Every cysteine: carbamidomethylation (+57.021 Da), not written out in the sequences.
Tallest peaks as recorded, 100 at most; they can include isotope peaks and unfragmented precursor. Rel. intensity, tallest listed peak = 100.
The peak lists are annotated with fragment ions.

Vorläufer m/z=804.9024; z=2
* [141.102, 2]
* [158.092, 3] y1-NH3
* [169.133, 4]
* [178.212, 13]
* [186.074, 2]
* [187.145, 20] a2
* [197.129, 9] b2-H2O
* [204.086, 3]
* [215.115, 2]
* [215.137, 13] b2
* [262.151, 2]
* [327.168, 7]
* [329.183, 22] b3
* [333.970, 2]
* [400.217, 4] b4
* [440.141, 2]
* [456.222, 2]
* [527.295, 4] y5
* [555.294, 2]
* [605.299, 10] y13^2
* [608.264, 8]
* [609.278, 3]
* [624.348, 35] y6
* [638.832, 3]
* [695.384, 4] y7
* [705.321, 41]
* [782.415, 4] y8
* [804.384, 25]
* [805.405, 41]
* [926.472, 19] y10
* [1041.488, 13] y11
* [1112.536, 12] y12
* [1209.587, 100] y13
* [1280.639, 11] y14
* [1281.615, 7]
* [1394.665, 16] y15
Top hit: TINAPADGSSAPPSPAR
Probability: 0.99
Modifications: none | Formula: C67H109N21O25 | Theoretical neutral mass: 1607.7903 Da | Measured neutral mass: 1607.790 Da | Residues whose order the peaks leave open: T1-I2, G8-S9, P13-R17

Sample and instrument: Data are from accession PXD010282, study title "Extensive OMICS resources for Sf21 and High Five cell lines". The study covers Spodoptera frugiperda and Trichoplusia ni. The proteins were cleaved with trypsin. Processing: isotope clusters collapsed and converted to charge 1; other peaks left as measured.